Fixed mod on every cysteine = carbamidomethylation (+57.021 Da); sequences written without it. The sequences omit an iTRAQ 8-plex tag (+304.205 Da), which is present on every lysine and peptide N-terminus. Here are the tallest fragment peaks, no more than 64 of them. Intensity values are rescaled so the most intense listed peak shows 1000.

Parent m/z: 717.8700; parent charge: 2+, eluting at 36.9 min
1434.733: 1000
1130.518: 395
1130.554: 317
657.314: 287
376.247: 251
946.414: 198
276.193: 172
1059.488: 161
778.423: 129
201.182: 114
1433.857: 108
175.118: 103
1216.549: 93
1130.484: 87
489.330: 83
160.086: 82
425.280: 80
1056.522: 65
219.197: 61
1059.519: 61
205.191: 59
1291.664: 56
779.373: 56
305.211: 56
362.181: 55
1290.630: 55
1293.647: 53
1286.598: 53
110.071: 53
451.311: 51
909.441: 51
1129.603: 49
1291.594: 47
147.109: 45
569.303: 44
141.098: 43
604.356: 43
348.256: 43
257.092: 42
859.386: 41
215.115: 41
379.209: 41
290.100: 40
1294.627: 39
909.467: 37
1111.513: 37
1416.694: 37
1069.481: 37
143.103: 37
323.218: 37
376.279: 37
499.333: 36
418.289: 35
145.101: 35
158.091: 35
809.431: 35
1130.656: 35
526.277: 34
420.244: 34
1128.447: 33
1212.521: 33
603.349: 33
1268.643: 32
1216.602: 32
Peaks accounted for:
* 175.12 = y1 +R
* 379.21 = y3 +FG
* 526.28 = y4 +F
* 657.31 = y5 +M
* 859.39 = y7 +SD
* 946.41 = y8 +S
* 1059.49 = y9 +I
* 376.25 = b1 +A
* 489.33 = b2 +I
* 778.42 = b5 +SSD
* 909.47 = b6 +M
* 1056.52 = b7 +F
* 158.09 = y1-17
* 215.12 = y2-17
* 362.18 = y3-17
* 348.26 = a1
* 1434.73 = precursor
* 290.10 = internal-SSD
* 305.21 = tag ion
ID: AISSDMFFGR (confidence 99%)
PTMs: only the fixed ones | Formula: C57[13C]7H99N16[15N]O18S | Monoisotopic mass: 1433.7280 Da | Cleavages seen: 7 of 9 | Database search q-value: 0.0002 | Source protein: ADP-ribosylation factor GTPase-activating protein 2 (Arfgap2, Q99K28) | Position in protein: 429-438 | Residues whose order the peaks leave open: S4-D5, F8-G9

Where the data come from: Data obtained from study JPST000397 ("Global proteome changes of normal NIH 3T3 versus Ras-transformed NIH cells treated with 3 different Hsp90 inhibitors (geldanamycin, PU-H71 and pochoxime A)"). The specimen is from Mus musculus. Sample details: material: cultured fibroblast cells; time: 24 h treatment; medium: DMEM with 10% fetal bovine serum; mixed in run: normal NIH-3T3 and Ras-transformed NIH-3T3 cells treated with vehicle (DMSO), geldanamycin, PU-H71 or pochoxime A. Proteins were proteolysed with trypsin. The data come from TripleTOF 5600.